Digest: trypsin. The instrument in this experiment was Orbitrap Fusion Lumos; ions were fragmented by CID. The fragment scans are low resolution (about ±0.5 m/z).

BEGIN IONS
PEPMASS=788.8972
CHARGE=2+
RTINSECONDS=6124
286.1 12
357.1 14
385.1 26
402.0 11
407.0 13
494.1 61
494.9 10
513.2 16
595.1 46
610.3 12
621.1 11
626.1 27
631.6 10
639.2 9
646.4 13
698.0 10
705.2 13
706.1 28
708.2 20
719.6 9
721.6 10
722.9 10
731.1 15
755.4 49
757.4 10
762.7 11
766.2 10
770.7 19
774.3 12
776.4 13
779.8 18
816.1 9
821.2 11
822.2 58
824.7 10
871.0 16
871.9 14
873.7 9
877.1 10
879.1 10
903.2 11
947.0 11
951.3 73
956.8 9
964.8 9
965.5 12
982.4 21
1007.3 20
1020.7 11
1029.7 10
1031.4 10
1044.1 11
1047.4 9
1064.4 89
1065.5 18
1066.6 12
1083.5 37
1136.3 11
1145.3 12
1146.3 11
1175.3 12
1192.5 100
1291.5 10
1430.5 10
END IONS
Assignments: 407.0 y3 +MEK; 494.1 y4 +S; 595.1 y5 +T; 708.2 y6 +L; 822.2 y7 +N; 951.3 y8 +E; 1064.4 y9 +L; 1192.5 y10 +Q; 1291.5 y11 +V; 646.4 y11^2+; 286.1 b3 +N(+0.98)GL; 385.1 b4 +V; 513.2 b5 +Q; 755.4 b7 +LE; 982.4 b9 +NL; 1083.5 b10 +T; 1430.5 b13 +SME; 1047.4 y9-17; 357.1 a4; 779.8 precursor-18^2+; 494.9 y4 M+1
Peptide: N(+0.98)GLVQLENLTSMEK (0.98)
Modifications: deamidation on N1
Monoisotopic mass: 1575.7814 Da
Precursor mass error: -1.0 ppm
Matched intensity: 57%
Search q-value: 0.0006